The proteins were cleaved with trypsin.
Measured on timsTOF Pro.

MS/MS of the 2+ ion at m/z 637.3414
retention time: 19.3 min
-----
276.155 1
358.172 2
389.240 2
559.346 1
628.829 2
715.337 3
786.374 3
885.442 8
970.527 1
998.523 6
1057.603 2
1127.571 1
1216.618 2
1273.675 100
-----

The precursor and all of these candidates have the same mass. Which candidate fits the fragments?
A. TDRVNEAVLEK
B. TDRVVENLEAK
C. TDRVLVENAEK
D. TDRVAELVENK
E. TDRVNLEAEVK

Option A. Matched b and y ions stand at 10 for A, 2 for B, 4 for C, 2 for D and 2 for E.

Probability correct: 99%
Annotated peaks:
mz,ion
276.155,y2 +EK
389.240,y3 +L
559.346,y5 +AV
1057.603,y9
715.337,b6
358.172,b6²⁺
786.374,b7 +A
885.442,b8 +V
998.523,b9 +L
1127.571,b10 +E
970.527,a9
628.829,prec-NH3²⁺
1273.675,prec